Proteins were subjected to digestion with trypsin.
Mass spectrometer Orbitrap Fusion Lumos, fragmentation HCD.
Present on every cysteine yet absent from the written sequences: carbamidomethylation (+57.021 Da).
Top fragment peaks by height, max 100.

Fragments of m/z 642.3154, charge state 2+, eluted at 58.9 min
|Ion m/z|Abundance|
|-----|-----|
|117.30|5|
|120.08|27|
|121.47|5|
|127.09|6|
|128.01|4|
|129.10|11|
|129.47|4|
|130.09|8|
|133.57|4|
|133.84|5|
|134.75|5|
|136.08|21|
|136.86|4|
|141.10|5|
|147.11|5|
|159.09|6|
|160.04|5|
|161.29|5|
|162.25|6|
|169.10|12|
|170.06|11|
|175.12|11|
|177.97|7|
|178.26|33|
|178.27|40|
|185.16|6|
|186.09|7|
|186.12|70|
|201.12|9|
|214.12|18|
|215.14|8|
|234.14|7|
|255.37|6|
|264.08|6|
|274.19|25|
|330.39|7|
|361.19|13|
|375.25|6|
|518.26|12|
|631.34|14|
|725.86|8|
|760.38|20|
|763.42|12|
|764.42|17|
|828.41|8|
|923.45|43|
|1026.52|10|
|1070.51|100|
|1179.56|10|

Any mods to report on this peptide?
None.

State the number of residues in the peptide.
Number of residues: 10.

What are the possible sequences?
NVFYELEDVR
Probability: 99%

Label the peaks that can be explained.
120.08  F immonium
136.08  Y immonium
175.12  y1
186.12  a2
214.12  b2
274.19  y2
361.19  b3
518.26  y4
631.34  y5
760.38  y6
923.45  y7
1070.51  y8

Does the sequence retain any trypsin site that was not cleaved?
None were missed.

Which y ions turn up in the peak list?
y1, y2, y4, y5, y6, y7 and y8.